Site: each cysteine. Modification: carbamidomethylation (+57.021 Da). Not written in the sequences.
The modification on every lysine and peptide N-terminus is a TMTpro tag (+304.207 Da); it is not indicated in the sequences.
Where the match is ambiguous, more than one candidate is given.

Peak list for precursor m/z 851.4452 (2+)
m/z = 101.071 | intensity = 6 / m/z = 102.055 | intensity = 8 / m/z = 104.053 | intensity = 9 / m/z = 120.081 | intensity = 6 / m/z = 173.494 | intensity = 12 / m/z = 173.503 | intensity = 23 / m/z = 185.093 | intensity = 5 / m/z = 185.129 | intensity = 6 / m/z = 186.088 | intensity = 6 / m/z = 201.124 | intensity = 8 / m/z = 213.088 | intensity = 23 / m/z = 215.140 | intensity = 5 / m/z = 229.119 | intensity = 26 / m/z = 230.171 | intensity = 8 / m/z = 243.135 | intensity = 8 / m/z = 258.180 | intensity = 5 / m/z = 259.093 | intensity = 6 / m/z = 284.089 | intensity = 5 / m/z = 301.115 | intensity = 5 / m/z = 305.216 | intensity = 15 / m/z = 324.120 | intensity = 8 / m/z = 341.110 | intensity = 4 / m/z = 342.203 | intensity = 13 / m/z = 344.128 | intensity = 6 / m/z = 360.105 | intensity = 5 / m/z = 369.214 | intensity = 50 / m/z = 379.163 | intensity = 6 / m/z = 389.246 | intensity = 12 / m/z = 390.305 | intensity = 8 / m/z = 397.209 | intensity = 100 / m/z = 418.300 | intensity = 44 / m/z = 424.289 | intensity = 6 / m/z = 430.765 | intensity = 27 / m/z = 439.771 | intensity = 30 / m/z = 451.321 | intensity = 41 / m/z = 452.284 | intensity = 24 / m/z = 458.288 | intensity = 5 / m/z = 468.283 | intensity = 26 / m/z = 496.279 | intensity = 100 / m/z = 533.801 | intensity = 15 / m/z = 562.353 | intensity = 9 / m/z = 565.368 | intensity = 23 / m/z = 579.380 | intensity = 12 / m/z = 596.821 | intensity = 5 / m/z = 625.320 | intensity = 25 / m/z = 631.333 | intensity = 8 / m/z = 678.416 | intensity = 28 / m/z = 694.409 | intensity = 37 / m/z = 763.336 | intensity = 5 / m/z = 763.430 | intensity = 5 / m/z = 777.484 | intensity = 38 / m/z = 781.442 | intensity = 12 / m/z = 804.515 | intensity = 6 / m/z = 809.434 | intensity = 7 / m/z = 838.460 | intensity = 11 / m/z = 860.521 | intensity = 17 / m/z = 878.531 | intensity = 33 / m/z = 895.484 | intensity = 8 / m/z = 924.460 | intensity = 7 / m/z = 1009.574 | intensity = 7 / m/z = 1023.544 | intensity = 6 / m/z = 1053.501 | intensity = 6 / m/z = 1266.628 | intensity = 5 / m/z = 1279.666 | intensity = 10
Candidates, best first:
  LPYVTMGSGSLAAM (prob. 80%)
  other (prob. 20%)
Interpreted peaks:
m/z = 101.071 | intensity = 6 | ann = none / m/z = 102.055 | intensity = 8 | ann = none / m/z = 104.053 | intensity = 9 | ann = Imm-M / m/z = 120.081 | intensity = 6 | ann = none / m/z = 173.494 | intensity = 12 | ann = none / m/z = 173.503 | intensity = 23 | ann = none / m/z = 185.093 | intensity = 5 | ann = none / m/z = 185.129 | intensity = 6 | ann = none / m/z = 186.088 | intensity = 6 | ann = none / m/z = 201.124 | intensity = 8 | ann = none / m/z = 213.088 | intensity = 23 | ann = none / m/z = 215.140 | intensity = 5 | ann = none / m/z = 229.119 | intensity = 26 | ann = none / m/z = 230.171 | intensity = 8 | ann = none / m/z = 243.135 | intensity = 8 | ann = none / m/z = 258.180 | intensity = 5 | ann = none / m/z = 259.093 | intensity = 6 | ann = none / m/z = 284.089 | intensity = 5 | ann = none / m/z = 301.115 | intensity = 5 | ann = none / m/z = 305.216 | intensity = 15 | ann = tag ion / m/z = 324.120 | intensity = 8 | ann = none / m/z = 341.110 | intensity = 4 | ann = none / m/z = 342.203 | intensity = 13 | ann = none / m/z = 344.128 | intensity = 6 | ann = none / m/z = 360.105 | intensity = 5 | ann = none / m/z = 369.214 | intensity = 50 | ann = none / m/z = 379.163 | intensity = 6 | ann = none / m/z = 389.246 | intensity = 12 | ann = none / m/z = 390.305 | intensity = 8 | ann = a1 / m/z = 397.209 | intensity = 100 | ann = none / m/z = 418.300 | intensity = 44 | ann = b1 / m/z = 424.289 | intensity = 6 | ann = none / m/z = 430.765 | intensity = 27 | ann = none / m/z = 439.771 | intensity = 30 | ann = none / m/z = 451.321 | intensity = 41 | ann = none / m/z = 452.284 | intensity = 24 | ann = none / m/z = 458.288 | intensity = 5 | ann = none / m/z = 468.283 | intensity = 26 | ann = none / m/z = 496.279 | intensity = 100 | ann = none / m/z = 533.801 | intensity = 15 | ann = none / m/z = 562.353 | intensity = 9 | ann = none / m/z = 565.368 | intensity = 23 | ann = none / m/z = 579.380 | intensity = 12 | ann = none / m/z = 596.821 | intensity = 5 | ann = none / m/z = 625.320 | intensity = 25 | ann = none / m/z = 631.333 | intensity = 8 | ann = none / m/z = 678.416 | intensity = 28 | ann = b3 / m/z = 694.409 | intensity = 37 | ann = none / m/z = 763.336 | intensity = 5 | ann = none / m/z = 763.430 | intensity = 5 | ann = none / m/z = 777.484 | intensity = 38 | ann = b4 / m/z = 781.442 | intensity = 12 | ann = none / m/z = 804.515 | intensity = 6 | ann = none / m/z = 809.434 | intensity = 7 | ann = none / m/z = 838.460 | intensity = 11 | ann = none / m/z = 860.521 | intensity = 17 | ann = b5-H2O / m/z = 878.531 | intensity = 33 | ann = b5 / m/z = 895.484 | intensity = 8 | ann = none / m/z = 924.460 | intensity = 7 | ann = none / m/z = 1009.574 | intensity = 7 | ann = b6 / m/z = 1023.544 | intensity = 6 | ann = none / m/z = 1053.501 | intensity = 6 | ann = none / m/z = 1266.628 | intensity = 5 | ann = none / m/z = 1279.666 | intensity = 10 | ann = b10-H2O

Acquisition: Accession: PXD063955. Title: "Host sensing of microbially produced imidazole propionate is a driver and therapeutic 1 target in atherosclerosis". Species sampled: Mus musculus. Cleaved with trypsin. Acquisition details: instrument Orbitrap Fusion, fragmentation HCD.